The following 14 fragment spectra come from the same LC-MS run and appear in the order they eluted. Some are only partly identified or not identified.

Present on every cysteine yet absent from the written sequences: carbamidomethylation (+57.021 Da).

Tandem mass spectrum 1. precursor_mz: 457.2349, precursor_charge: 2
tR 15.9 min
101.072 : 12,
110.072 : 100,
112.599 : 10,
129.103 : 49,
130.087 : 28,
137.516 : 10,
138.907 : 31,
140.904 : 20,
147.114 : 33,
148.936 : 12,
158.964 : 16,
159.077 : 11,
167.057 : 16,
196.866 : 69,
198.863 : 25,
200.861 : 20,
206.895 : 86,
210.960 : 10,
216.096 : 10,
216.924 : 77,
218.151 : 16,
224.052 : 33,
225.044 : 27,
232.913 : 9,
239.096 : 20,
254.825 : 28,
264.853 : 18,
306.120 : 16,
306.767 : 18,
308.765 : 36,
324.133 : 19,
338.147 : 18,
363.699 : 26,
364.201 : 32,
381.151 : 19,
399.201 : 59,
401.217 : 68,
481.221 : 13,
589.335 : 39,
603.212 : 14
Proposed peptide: DAHGVSQAK at M+1 0.99
Explained intensity: 34% | Neutral mass: 912.455 Da (M+1 peak)
Matched peaks: Q immonium = 101.07, H immonium = 110.07, y1-H2O = 129.10, y1-NH3 = 130.09, y1 = 147.11, a2 = 159.08, y2 = 218.15, b3-H2O = 306.12, b3 = 324.13, y7^2+ = 363.70, y7^2+ M+1 = 364.20, b4 = 381.15, y6 = 589.34

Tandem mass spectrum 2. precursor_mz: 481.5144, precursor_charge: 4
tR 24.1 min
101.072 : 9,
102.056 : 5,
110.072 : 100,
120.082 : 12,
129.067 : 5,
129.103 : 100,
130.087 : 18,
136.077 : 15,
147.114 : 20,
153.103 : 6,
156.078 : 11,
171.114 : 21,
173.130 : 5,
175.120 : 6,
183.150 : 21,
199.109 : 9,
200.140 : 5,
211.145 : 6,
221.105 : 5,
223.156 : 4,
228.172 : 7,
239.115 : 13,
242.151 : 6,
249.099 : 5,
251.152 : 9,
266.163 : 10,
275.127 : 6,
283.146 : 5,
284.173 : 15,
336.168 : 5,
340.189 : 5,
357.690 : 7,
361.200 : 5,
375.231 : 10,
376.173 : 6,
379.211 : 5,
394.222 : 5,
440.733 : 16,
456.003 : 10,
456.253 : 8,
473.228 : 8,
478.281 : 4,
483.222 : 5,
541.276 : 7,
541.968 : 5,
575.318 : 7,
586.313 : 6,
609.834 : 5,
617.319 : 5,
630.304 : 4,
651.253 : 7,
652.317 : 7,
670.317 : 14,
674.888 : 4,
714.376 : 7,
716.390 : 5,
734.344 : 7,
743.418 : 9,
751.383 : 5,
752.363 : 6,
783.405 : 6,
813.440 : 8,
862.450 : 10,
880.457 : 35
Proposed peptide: TPTHHLQVKPIEEQHK at M+1 0.99
Explained intensity: 78% | Neutral mass: 1922.028 Da (M+1 peak)
Matched peaks: Q immonium = 101.07, E immonium = 102.06, H immonium = 110.07, y1-H2O = 129.10, y1-NH3 = 130.09, y1 = 147.11, a2 = 171.11, internal PI-CO = 183.15, b2 = 199.11, internal PI = 211.15, internal TH-H2O = 221.11, internal HL-CO = 223.16, internal VK = 228.17, internal TH = 239.12, internal LQ = 242.15, internal HL = 251.15, y2-H2O = 266.16, internal HH = 275.13, y2 = 284.17, internal PTH = 336.17, internal PIE = 340.19, internal THH = 376.17, internal HLQ = 379.21, y3-H2O = 394.22, y7^2+ = 440.73, y15^4+ = 456.00, y15^4+ M+1 = 456.25, internal PTHH = 473.23, internal HLQV = 478.28, y4 = 541.28, y14^3+ = 575.32, internal PTHHL = 586.31, y10-NH3^2+ = 609.83, y5 = 670.32, y11^2+ = 674.89, internal PTHHLQ = 714.38, y12^2+ = 743.42, y6 = 783.41, y7-H2O = 862.45, y7 = 880.46

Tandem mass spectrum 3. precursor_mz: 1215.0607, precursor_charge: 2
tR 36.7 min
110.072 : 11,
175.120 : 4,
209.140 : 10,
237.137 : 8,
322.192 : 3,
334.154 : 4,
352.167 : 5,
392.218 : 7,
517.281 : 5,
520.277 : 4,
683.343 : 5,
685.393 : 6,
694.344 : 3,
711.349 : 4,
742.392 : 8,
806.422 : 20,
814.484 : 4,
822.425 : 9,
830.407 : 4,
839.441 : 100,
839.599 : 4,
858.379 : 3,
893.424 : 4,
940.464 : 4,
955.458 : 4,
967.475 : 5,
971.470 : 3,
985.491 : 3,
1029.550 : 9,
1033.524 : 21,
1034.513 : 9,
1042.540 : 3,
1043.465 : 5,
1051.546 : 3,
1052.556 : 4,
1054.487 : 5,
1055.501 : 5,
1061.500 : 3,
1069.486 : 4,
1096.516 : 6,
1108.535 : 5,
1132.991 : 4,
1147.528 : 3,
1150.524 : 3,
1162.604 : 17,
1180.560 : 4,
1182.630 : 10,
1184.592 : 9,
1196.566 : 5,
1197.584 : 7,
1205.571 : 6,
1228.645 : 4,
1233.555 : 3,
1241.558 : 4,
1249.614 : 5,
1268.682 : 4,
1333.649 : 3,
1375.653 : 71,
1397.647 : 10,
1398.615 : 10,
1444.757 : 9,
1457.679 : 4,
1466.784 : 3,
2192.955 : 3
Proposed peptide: HVDTQGGYLHSHEHFYQTGSK at M+1 0.99
Explained intensity: 18% | Neutral mass: 2428.107 Da (M+1 peak)
Matched peaks: H immonium = 110.07, a2 = 209.14, b2 = 237.14, b3-H2O = 334.15, b3 = 352.17, y4 = 392.22, y5 = 520.28, y6 = 683.34, y7 = 830.41, b8 = 858.38, y8 = 967.48, b9 = 971.47, b18^2+ = 1069.49, y9 = 1096.52, b10 = 1108.54, b20-NH3^2+ = 1132.99, precursor-H2O^2+ = 1205.57, y12 = 1457.68

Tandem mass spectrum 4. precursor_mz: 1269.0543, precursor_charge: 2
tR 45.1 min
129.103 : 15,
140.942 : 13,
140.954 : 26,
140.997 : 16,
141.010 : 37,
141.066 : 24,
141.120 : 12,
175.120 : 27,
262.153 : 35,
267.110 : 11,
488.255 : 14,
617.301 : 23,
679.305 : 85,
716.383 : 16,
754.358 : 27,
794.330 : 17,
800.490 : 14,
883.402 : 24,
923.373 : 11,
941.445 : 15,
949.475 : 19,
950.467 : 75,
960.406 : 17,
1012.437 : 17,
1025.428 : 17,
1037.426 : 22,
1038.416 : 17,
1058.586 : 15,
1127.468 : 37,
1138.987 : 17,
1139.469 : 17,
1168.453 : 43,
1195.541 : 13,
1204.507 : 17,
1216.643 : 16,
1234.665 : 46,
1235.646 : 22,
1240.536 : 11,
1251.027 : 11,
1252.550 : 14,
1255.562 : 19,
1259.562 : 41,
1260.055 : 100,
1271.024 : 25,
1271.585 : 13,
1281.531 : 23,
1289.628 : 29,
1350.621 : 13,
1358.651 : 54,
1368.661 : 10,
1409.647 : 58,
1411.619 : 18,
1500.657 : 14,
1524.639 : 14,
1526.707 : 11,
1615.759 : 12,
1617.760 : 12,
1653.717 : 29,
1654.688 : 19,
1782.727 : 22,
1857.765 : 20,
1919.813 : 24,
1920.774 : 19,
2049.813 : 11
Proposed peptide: KMEVEHEEDKLMNEDSNSESR at M+1 0.99
Explained intensity: 52% | Neutral mass: 2536.094 Da (M+1 peak)
Matched peaks: y1 = 175.12, y2 = 262.15, internal EH = 267.11, b4 = 488.26, b5 = 617.30, y6 = 679.31, b6 = 754.36, y7 = 794.33, b7 = 883.40, y8 = 923.37, y16^2+ = 960.41, b8 = 1012.44, y9 = 1037.43, b9 = 1127.47, y19^2+ = 1138.99, y10 = 1168.45, y20^2+ = 1204.51, b10 = 1255.56, precursor-H2O^2+ = 1259.56, precursor-NH3^2+ = 1260.06, y11 = 1281.53, b11-H2O = 1350.62, b11 = 1368.66, y12 = 1409.65, y13 = 1524.64, y14 = 1653.72, y15 = 1782.73, y16 = 1919.81

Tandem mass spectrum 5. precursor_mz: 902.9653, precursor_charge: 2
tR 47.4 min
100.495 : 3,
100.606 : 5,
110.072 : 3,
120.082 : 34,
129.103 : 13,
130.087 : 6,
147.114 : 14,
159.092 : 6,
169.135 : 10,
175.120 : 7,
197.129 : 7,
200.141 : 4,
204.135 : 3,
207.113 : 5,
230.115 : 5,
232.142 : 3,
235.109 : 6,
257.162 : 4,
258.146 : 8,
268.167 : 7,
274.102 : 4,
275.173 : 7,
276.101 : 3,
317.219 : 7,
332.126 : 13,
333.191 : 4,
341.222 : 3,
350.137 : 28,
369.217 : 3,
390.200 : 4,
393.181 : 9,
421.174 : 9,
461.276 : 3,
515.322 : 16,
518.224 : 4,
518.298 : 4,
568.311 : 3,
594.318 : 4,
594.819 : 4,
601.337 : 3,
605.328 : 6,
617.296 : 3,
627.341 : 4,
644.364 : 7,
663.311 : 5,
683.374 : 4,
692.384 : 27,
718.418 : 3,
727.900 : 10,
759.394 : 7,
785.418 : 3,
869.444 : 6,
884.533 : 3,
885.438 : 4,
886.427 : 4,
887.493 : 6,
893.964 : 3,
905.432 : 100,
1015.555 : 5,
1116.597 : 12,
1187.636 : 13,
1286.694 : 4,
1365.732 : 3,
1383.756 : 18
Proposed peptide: FSDAPVATQKDEPTGIK at M+1 0.99
Explained intensity: 61% | Neutral mass: 1803.916 Da (M+1 peak)
Matched peaks: F immonium = 120.08, y1-H2O = 129.10, y1-NH3 = 130.09, y1 = 147.11, internal PV-CO = 169.14, internal PV = 197.13, a2 = 207.11, internal TQ = 230.12, b2 = 235.11, internal QK = 257.16, internal APV = 268.17, internal SDA = 274.10, y3 = 317.22, b3-H2O = 332.13, b3 = 350.14, internal PVAT = 369.22, a4 = 393.18, b4 = 421.17, y5 = 515.32, b5 = 518.22, y11^2+ = 594.32, y11^2+ M+1 = 594.82, b6 = 617.30, y6-NH3 = 627.34, y6 = 644.36, y13-H2O^2+ = 683.37, y13^2+ = 692.38, y14^2+ = 727.90, y7 = 759.39, y15^2+ = 785.42, y8 = 887.49, y9 = 1015.56, y10 = 1116.60, y11 = 1187.64, y12 = 1286.69, y13-H2O = 1365.73, y13 = 1383.76

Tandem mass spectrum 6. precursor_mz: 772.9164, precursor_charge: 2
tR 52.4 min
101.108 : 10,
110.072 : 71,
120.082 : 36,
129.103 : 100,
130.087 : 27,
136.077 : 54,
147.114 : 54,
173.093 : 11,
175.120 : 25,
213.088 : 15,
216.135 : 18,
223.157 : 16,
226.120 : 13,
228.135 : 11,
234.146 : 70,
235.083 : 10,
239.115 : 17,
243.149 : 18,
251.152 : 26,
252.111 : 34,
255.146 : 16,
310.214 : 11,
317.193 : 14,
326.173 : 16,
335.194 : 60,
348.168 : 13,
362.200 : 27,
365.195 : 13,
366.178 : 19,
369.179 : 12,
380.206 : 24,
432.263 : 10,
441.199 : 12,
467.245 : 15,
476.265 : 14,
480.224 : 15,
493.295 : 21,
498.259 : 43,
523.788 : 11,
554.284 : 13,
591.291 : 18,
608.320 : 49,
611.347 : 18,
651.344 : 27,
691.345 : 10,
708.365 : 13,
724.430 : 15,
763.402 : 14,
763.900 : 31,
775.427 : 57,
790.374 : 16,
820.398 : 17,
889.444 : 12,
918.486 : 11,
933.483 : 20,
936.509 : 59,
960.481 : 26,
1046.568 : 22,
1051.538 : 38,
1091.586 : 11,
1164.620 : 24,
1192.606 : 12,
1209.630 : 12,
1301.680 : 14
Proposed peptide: KNHLDPDILYTSK at M+1 0.99
Explained intensity: 76% | Neutral mass: 1543.818 Da (M+1 peak)
Matched peaks: a1 = 101.11, H immonium = 110.07, y1-H2O = 129.10, y1-NH3 = 130.09, Y immonium = 136.08, y1 = 147.11, internal DP = 213.09, y2-H2O = 216.14, internal HL-CO = 223.16, b2-NH3 = 226.12, y2 = 234.15, b2 = 243.15, internal HL = 251.15, internal NH = 252.11, internal LDP = 326.17, y3 = 335.19, internal NHL = 365.20, internal HLD = 366.18, b3 = 380.21, internal LDPD = 441.20, b8^2+ = 467.25, b4-NH3 = 476.27, internal NHLD = 480.22, b4 = 493.30, y4 = 498.26, b9^2+ = 523.79, b5-NH3 = 591.29, b5 = 608.32, y5 = 611.35, y11^2+ = 651.34, y12^2+ = 708.37, y6 = 724.43, precursor-H2O^2+ = 763.40, precursor-NH3^2+ = 763.90, b7 = 820.40, b8 = 933.48, y8 = 936.51, b9 = 1046.57, y9 = 1051.54, y10 = 1164.62, b10-NH3 = 1192.61, b10 = 1209.63, y11 = 1301.68

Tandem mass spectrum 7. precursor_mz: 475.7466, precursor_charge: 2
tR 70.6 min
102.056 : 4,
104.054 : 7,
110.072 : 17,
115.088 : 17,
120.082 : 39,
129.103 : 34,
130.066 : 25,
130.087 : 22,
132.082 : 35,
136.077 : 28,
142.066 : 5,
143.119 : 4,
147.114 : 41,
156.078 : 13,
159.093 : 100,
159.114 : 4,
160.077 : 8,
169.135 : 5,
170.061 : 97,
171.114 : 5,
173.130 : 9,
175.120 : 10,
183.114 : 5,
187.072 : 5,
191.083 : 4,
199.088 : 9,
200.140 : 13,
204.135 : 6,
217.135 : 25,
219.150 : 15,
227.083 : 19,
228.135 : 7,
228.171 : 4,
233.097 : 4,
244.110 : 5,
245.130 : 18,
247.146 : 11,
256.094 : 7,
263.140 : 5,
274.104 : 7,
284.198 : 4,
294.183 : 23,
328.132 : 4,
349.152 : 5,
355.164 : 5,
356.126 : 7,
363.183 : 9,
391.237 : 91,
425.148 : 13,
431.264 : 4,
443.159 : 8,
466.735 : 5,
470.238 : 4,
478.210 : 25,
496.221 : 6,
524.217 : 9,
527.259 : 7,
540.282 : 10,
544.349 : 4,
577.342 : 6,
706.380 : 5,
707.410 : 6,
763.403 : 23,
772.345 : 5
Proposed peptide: WGESVPFK at M+1 0.99
Explained intensity: 42% | Neutral mass: 949.479 Da (M+1 peak)
Matched peaks: E immonium = 102.06, F immonium = 120.08, y1-H2O = 129.10, y1-NH3 = 130.09, y1 = 147.11, W immonium = 159.09, b2 = 244.11, internal GES-H2O = 256.09, internal GES = 274.10, y2 = 294.18, y3 = 391.24, precursor-NH3^2+ = 466.74, y5 = 577.34, y6 = 706.38, y7 = 763.40

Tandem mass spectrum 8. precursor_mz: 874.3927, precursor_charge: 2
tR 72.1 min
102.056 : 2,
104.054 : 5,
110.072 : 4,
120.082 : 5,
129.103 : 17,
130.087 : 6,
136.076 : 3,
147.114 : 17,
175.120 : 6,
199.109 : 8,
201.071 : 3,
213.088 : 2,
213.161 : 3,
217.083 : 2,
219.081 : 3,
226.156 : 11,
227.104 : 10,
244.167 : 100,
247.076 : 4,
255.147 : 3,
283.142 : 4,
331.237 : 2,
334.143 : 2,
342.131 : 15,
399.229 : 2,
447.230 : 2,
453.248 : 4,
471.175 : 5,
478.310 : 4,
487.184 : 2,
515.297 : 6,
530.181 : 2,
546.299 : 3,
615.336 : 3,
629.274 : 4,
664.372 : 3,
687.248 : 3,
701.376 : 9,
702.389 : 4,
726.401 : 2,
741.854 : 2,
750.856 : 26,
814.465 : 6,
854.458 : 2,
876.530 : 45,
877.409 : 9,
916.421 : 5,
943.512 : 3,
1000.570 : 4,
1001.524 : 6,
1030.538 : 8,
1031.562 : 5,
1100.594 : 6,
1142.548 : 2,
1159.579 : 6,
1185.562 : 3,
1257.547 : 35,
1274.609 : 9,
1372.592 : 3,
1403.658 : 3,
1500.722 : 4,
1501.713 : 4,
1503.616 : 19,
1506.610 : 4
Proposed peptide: MDPEDESEIWRDPK at M+1 0.99
Explained intensity: 60% | Neutral mass: 1746.771 Da (M+1 peak)
Matched peaks: E immonium = 102.06, M immonium = 104.05, y1-H2O = 129.10, y1-NH3 = 130.09, y1 = 147.11, internal PE-CO = 199.11, internal DP = 213.09, internal ES = 217.08, a2 = 219.08, y2-H2O = 226.16, internal PE = 227.10, y2 = 244.17, b2 = 247.08, internal DPE = 342.13, internal PEDE = 471.18, y4 = 515.30, internal PEDESE = 687.25, y5 = 701.38, y12-H2O^2+ = 741.85, y12^2+ = 750.86, y6 = 814.47, y7 = 943.51, y8 = 1030.54, y9-NH3 = 1142.55, y9 = 1159.58, y10 = 1274.61, y11 = 1403.66, b12 = 1503.62

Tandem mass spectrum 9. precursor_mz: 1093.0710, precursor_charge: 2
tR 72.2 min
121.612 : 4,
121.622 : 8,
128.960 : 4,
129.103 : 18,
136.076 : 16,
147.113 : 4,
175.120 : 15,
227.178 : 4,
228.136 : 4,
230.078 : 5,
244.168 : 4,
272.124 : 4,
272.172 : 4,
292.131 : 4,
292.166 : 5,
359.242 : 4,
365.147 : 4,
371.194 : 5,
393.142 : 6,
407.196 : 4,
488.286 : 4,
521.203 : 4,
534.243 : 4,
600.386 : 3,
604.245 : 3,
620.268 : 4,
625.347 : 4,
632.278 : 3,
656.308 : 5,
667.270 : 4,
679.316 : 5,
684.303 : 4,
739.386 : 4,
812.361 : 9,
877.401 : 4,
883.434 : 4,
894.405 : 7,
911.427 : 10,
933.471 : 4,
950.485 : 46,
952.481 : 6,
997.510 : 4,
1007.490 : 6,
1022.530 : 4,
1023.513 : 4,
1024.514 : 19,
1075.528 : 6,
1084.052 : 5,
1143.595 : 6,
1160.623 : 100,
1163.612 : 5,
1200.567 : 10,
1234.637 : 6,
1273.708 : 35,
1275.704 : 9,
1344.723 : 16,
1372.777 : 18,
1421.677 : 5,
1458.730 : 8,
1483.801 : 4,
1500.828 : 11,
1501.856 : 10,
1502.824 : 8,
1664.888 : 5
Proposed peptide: YKDNYQVLPIPNNHELAR at M+1 0.98
Explained intensity: 67% | Neutral mass: 2184.127 Da (M+1 peak)
Matched peaks: Y immonium = 136.08, y1 = 175.12, internal QV = 228.14, internal DN = 230.08, internal YQ = 292.13, b2 = 292.17, y3 = 359.24, internal DNY = 393.14, b3 = 407.20, y4 = 488.29, internal DNYQ = 521.20, y5 = 625.35, a5 = 656.31, b5-NH3 = 667.27, b5 = 684.30, y6 = 739.39, b6 = 812.36, a7 = 883.43, b7-NH3 = 894.41, b7 = 911.43, y8-NH3 = 933.47, y8 = 950.49, b8-NH3 = 1007.49, b8 = 1024.51, precursor-NH3^2+ = 1084.05, y10-NH3 = 1143.60, y10 = 1160.62, b10 = 1234.64, y11 = 1273.71, y12 = 1372.78, y13-NH3 = 1483.80, y13 = 1500.83

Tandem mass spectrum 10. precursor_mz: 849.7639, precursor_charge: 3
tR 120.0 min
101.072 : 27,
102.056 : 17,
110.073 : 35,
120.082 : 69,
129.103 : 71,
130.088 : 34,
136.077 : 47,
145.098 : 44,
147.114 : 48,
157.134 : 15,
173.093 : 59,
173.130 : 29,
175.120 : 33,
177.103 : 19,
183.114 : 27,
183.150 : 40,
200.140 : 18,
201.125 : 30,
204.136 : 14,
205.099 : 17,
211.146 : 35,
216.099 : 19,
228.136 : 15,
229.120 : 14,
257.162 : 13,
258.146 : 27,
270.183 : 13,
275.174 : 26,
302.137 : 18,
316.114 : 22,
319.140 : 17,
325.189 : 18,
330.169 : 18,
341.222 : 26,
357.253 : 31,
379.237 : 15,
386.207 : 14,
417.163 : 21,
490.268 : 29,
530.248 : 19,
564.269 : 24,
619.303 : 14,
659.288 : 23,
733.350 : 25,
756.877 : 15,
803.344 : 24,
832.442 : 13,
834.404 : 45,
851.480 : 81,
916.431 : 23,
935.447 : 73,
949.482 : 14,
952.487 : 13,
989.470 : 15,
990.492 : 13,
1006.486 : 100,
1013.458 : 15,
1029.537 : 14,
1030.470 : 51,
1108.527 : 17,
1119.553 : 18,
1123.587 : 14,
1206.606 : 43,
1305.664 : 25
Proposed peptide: TAEDLESGINPLVSIATTNESQQK at M+2 0.99
Explained intensity: 69% | Neutral mass: 2546.270 Da (M+2 peak)
Matched peaks: Q immonium = 101.07, E immonium = 102.06, y1-H2O = 129.10, y1-NH3 = 130.09, a2 = 145.10, y1 = 147.11, b2 = 173.09, internal SI-CO = 173.13, internal SI-H2O = 183.11, internal PL-CO = 183.15, internal IN-CO = 200.14, internal SI = 201.13, internal PL = 211.15, internal TN = 216.10, internal IN = 228.14, internal DL = 229.12, y2-H2O = 257.16, y2-NH3 = 258.15, y2 = 275.17, b3 = 302.14, internal AED = 316.11, internal INP = 325.19, internal LES = 330.17, y3-NH3 = 386.21, b4 = 417.16, y4 = 490.27, b5 = 530.25, y5 = 619.30, b6 = 659.29, y6 = 733.35, b8 = 803.34, y7 = 834.40, b9 = 916.43, y8 = 935.45, y9-NH3 = 989.47, y9 = 1006.49, b10-NH3 = 1013.46, b10 = 1030.47, y10 = 1119.55, y11 = 1206.61, y12 = 1305.66

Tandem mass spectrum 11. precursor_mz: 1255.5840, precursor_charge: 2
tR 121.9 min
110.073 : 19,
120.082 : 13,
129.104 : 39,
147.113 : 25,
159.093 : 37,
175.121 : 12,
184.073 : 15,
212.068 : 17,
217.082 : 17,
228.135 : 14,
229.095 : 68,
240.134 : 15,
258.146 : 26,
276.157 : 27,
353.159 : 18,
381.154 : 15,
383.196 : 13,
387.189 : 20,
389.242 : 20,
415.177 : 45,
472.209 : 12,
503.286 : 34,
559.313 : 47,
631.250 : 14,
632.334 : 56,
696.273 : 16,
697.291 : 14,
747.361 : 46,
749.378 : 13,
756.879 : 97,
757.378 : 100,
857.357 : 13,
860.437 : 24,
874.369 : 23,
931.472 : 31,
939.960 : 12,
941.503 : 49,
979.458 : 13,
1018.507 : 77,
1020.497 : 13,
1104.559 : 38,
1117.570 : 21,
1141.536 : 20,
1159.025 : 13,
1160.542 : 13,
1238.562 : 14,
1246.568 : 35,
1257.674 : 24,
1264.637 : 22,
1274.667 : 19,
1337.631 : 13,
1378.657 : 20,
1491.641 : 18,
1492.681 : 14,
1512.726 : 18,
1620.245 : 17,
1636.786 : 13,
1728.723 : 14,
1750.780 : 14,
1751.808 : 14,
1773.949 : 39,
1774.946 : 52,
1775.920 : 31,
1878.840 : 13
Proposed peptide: NNWTDKDEQNFVSALDENLEK at M+1 0.75; NNWTDKDEQN(deam)FVSALDENLEK 0.15; NNWTDKDEQ(deam)NFVSALDENLEK 0.05
Deamidation and a 13C precursor both add about 1 Da.
Neutral mass: 2509.153 Da (M+1 peak)
Matched peaks under the best match: F immonium = 120.08, y1-H2O = 129.10, y1 = 147.11, W immonium = 159.09, b2-NH3 = 212.07, internal TD = 217.08, internal NL = 228.14, b2 = 229.10, y2-H2O = 258.15, y2 = 276.16, internal SALD = 387.19, y3 = 389.24, b3 = 415.18, y4 = 503.29, b5 = 631.25, y5 = 632.33, y6 = 747.36, b7-NH3 = 857.36, y7 = 860.44, b7 = 874.37, y8 = 931.47, y16^2+ = 939.96, y9 = 1018.51, y10 = 1117.57, precursor-NH3^2+ = 1246.57, y11 = 1264.64, y12 = 1378.66, b12 = 1491.64, y15 = 1750.78

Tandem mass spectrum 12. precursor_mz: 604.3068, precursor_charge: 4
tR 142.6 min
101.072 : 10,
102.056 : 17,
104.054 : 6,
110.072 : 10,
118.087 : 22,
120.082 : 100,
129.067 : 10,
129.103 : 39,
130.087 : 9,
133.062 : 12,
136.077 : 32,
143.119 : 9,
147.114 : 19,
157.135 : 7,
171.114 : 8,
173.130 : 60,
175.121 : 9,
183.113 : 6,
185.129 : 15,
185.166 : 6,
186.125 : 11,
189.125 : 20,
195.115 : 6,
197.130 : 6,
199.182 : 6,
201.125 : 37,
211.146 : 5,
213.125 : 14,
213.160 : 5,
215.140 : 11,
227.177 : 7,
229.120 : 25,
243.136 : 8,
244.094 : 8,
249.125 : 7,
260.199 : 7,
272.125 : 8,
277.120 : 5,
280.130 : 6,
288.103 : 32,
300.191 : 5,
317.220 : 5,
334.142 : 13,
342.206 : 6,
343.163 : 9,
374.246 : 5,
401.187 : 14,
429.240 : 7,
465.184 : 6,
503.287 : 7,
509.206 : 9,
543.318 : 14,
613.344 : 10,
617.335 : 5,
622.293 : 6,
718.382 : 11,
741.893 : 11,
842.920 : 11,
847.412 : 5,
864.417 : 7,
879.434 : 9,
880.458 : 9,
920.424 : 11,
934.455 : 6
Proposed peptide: SIVELVGDYKDIFSETNENLK at M+1 0.90
Explained intensity: 48% | Neutral mass: 2413.198 Da (M+1 peak)
Matched peaks: E immonium = 102.06, F immonium = 120.08, y1-H2O = 129.10, y1-NH3 = 130.09, Y immonium = 136.08, y1 = 147.11, a2 = 173.13, b2-H2O = 183.11, b2 = 201.13, y4-H2O^2+ = 243.14, y2 = 260.20, internal VGD = 272.13, b3 = 300.19, internal IVE = 342.21, y3 = 374.25, b4 = 429.24, y4 = 503.29, y5 = 617.34, y6 = 718.38, y7 = 847.41, y8 = 934.46

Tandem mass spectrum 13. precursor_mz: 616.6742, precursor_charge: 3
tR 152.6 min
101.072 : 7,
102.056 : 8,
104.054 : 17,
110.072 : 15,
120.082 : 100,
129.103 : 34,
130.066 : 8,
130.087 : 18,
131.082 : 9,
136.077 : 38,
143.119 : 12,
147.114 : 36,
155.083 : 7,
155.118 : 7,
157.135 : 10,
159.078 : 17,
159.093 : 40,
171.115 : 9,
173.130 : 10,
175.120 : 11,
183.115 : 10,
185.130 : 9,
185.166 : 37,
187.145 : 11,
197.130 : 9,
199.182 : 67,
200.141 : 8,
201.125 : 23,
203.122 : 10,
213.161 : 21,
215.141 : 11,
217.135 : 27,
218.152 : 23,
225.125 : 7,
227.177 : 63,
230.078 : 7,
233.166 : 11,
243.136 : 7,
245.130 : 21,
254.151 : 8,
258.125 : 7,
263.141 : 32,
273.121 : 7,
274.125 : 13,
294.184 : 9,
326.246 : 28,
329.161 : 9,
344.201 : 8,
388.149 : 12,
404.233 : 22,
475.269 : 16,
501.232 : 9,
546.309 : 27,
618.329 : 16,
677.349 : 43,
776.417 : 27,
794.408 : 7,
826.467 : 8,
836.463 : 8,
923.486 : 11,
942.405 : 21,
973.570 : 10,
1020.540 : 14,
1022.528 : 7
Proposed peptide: IIVLSANDPFVMAAWAK at M+2 0.99
Explained intensity: 70% | Neutral mass: 1847.001 Da (M+2 peak)
Matched peaks: M immonium = 104.05, F immonium = 120.08, y1-H2O = 129.10, y1-NH3 = 130.09, internal SA-CO = 131.08, y1 = 147.11, internal SA = 159.08, W immonium = 159.09, internal IV-CO = 185.17, a2 = 199.18, y2-H2O = 200.14, y2-NH3 = 201.13, internal IV = 213.16, internal PF-CO = 217.14, y2 = 218.15, b2 = 227.18, internal ND = 230.08, internal PF = 245.13, internal AW = 258.13, internal SAN = 273.12, internal MAA = 274.13, b3 = 326.25, internal AAW = 329.16, internal PFV = 344.20, internal SAND = 388.15, y3 = 404.23, y4 = 475.27, y5 = 546.31, y6 = 677.35, y7 = 776.42, b8 = 826.47, y8 = 923.49, y9 = 1020.54

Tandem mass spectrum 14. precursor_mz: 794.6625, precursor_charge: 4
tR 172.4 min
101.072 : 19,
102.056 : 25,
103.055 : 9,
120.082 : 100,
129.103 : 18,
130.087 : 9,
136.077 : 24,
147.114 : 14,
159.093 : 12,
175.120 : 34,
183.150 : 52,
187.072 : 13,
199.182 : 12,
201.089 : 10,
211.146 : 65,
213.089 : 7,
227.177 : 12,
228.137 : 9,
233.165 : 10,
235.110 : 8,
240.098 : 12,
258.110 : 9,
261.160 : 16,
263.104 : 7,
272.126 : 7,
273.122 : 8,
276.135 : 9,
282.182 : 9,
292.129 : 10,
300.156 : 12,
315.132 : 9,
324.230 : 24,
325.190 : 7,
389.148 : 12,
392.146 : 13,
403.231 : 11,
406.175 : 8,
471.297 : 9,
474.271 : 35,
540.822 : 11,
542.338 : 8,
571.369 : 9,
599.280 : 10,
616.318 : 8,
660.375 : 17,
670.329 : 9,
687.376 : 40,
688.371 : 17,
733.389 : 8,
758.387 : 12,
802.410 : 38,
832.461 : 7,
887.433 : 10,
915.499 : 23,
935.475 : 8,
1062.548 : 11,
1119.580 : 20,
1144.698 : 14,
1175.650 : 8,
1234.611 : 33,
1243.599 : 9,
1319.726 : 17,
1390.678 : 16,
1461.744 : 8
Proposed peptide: QYNPLAAEEQVPLIFAGVN(deam)GFLDNVALDR at M+1 0.90
Explained intensity: 76% | Neutral mass: 3174.621 Da (M+1 peak)
Matched peaks: a1 = 101.07, E immonium = 102.06, F immonium = 120.08, Y immonium = 136.08, y1 = 175.12, internal PL-CO = 183.15, internal LI-CO = 199.18, internal AE = 201.09, internal PL = 211.15, internal LI = 227.18, internal QV = 228.14, internal IF-CO = 233.17, internal EQ-H2O = 240.10, internal EQ = 258.11, internal IF = 261.16, internal AAE = 272.13, y2-NH3 = 273.12, internal FAG = 276.14, internal PLA = 282.18, b2 = 292.13, internal ALD = 300.16, internal PLI = 324.23, internal NPL = 325.19, b3-NH3 = 389.15, y3 = 403.23, b3 = 406.18, internal PLIF = 471.30, y4 = 474.27, internal PLIFA = 542.34, b5-NH3 = 599.28, b5 = 616.32, b6-NH3 = 670.33, y6 = 687.38, b7 = 758.39, y7 = 802.41, b8 = 887.43, y8 = 915.50, y9 = 1062.55, y10 = 1119.58, y11 = 1234.61, b11 = 1243.60, y14 = 1461.74

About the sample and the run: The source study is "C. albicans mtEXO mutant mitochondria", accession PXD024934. Origin (species): Candida albicans. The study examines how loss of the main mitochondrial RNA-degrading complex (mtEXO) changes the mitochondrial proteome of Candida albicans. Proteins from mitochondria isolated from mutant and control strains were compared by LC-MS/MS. Protease used: trypsin. Fragmentation: HCD; instrument: LTQ Orbitrap Elite.